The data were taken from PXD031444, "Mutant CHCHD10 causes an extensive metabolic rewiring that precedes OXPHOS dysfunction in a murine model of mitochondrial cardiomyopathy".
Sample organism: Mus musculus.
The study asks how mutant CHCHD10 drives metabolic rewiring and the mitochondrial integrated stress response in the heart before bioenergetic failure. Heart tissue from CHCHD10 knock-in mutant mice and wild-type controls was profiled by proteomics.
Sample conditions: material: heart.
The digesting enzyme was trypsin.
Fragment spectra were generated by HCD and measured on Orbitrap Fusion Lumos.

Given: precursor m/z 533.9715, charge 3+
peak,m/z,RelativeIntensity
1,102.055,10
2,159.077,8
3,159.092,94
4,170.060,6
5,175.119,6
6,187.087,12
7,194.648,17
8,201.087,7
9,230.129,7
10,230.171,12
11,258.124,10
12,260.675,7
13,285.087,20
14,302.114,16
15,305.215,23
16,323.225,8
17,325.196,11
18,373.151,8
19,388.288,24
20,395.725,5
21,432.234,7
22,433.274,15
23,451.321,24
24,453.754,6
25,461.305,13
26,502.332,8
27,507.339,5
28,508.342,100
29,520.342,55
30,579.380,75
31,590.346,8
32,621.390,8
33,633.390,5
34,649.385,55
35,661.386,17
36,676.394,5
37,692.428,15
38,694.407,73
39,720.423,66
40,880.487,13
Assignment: SK(+304.21)EAWDAGK(+304.21)
Estimated probability: 0.99
Modifications: a TMTpro tag on K2 and a TMTpro tag on K9; Molecular formula: C59[13C]14H116N14[15N]4O21; Calculated mass: 1598.8914 Da; Error: +0.8 ppm; Matched intensity: 80%; Bonds covered: 7 of 8; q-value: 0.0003; From protein: Acetyl-CoA acetyltransferase, mitochondrial (Acat1, Q8QZT1); Species: Mus musculus; Neutral mass: 1598.893 Da; Residues the ladder does not order: S1-K2
Interpreted peaks: [(508.342, "y2"), (159.092, "W immonium"), (579.380, "y3"), (694.407, "y4"), (720.423, "b4"), (520.342, "b2"), (649.385, "b3"), (451.321, "y1"), (305.215, "intact tag"), (302.114, "internal WD"), (692.428, "a4"), (880.487, "y5"), (325.196, "b3^2+"), (102.055, "E immonium"), (258.124, "internal AW"), (373.151, "internal AWD"), (621.390, "a3"), (502.332, "b2-18"), (260.675, "b2^2+"), (230.129, "internal AW-28"), (201.087, "internal EA"), (432.234, "y5-17^2+"), (453.754, "b5^2+"), (676.394, "y4-18"), (633.390, "internal K(+304.21)EA")]